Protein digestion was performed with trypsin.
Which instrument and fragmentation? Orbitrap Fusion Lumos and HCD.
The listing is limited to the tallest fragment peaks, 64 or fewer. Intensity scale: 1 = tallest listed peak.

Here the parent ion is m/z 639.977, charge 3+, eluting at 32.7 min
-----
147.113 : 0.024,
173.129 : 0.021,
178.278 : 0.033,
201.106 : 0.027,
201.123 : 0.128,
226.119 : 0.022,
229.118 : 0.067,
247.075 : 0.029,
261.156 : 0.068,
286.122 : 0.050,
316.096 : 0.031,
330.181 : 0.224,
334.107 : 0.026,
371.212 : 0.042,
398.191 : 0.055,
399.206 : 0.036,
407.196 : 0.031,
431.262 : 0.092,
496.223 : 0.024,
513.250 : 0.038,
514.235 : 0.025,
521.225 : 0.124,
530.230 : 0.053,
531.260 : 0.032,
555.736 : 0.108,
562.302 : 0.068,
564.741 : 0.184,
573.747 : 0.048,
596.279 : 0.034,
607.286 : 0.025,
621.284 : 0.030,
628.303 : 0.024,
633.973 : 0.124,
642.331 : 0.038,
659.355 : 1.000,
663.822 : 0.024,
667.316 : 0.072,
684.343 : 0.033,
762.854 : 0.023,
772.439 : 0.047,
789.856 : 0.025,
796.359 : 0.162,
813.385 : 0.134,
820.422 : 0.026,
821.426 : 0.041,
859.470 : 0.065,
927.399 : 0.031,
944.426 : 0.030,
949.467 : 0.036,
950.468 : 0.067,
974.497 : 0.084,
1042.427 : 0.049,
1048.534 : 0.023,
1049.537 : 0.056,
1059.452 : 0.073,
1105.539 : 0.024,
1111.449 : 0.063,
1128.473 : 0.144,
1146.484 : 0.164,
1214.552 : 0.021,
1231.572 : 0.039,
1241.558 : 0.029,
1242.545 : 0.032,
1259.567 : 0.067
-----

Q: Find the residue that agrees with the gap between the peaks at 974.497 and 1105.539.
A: Gap of 131.042 observed, consistent with residue mass 131.040 for methionine (M).

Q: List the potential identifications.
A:
- QAQREAEMDSIPMGLNK: almost certain, 99%

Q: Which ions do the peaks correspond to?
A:
- 147.113: y1
- 261.156: y2
- 431.262: y4
- 562.302: y5
- 659.355: y6
- 330.181: y6^2
- 772.439: y7
- 859.470: y8
- 974.497: y9
- 1105.539: y10
- 684.343: b6
- 813.385: b7
- 407.196: b7^2
- 944.426: b8
- 1059.452: b9
- 530.230: b9^2
- 1146.484: b10
- 573.747: b10^2
- 1259.567: b11
- 642.331: y6-17
- 596.279: b5-17
- 667.316: b6-17
- 796.359: b7-17
- 398.191: b7-18^2
- 927.399: b8-17
- 1042.427: b9-17
- 521.225: b9-18^2
- 1128.473: b10-18
- 564.741: b10-18^2
- 1241.558: b11-18
- 1242.545: b11-17
- 621.284: b11-18^2
- 1231.572: a11
- 633.973: precursor-18^3
- 173.129: internal SI-28
- 201.123: internal SI
- 247.075: internal MD
- 286.122: internal PMG
- 316.096: internal MDS-18
- 334.107: internal MDS
- 399.206: internal IPMG
- 513.250: internal PMGLN

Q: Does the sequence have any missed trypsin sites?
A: 1: after R4.

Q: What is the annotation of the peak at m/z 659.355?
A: mz=659.355; ion=y6; description=the last 6 residues (PMGLNK), charge 1+

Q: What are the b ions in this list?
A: b6, b7, b8, b9, b10 and b11.